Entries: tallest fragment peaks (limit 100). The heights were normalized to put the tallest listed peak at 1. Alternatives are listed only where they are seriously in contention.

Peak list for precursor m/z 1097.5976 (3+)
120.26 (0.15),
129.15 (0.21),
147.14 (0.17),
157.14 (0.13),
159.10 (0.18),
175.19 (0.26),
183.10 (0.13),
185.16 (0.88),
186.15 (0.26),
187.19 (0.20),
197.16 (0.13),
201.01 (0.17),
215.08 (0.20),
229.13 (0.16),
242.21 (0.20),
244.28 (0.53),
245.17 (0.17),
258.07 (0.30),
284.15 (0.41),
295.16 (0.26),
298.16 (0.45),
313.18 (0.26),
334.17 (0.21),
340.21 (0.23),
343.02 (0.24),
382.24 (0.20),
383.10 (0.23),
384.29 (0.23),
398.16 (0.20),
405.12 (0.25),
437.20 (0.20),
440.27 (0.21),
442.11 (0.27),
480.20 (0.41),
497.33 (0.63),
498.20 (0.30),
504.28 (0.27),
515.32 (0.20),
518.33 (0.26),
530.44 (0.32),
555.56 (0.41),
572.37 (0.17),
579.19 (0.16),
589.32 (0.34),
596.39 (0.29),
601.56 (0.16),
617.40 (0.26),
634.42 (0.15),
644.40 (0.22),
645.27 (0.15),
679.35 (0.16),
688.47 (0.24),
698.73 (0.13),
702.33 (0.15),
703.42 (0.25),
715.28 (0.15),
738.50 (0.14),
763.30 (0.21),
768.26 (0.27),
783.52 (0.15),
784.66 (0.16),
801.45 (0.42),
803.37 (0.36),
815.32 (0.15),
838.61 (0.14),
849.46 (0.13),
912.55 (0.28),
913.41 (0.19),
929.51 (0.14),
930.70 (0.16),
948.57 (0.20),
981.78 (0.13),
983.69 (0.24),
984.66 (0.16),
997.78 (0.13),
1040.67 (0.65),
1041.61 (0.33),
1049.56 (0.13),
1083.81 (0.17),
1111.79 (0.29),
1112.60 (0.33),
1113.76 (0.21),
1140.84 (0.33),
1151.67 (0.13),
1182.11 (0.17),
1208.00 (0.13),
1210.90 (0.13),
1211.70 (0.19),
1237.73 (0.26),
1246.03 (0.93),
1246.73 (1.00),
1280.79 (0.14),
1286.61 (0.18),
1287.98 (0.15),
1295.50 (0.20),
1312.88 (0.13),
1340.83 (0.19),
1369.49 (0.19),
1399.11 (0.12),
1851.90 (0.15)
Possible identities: {"LALAGEFVPDAVNVGGGVVGEEVAPWLELVRK": 0.90}
Molecular formula: C151H240N38O44 | Organism: Mycolicibacterium smegmatis | Order not fixed by the main ion series: L1-A2, A4-E6, P9-N13, V14-G17, V18-E22, P25-L27, L29-R31
Fragment assignments: [(120.26, "imm(F)"), (129.15, "y1-H2O"), (147.14, "y1"), (157.14, "a2"), (159.10, "imm(W)"), (185.16, "b2"), (258.07, "y4++"), (298.16, "b3"), (497.33, "y4-H2O"), (515.32, "y4"), (555.56, "b6"), (644.40, "y5"), (702.33, "b7"), (783.52, "b8-H2O"), (784.66, "b17++"), (801.45, "b8"), (997.78, "y19++"), (1040.67, "y8"), (1041.61, "y8 isotope"), (1111.79, "y9"), (1210.90, "y10"), (1246.03, "y24++"), (1295.50, "y25++")]

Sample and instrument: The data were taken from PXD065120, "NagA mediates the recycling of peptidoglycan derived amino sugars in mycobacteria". Sample source (organism): Mycolicibacterium smegmatis. Sample details: material: whole cells; medium: Middlebrook 7H9; time: mid-exponential phase (OD600 0.8); genotype: wild type. Protease for the digest: trypsin. The measurements were made on Orbitrap Fusion. Fragment tolerance: 0.5 m/z.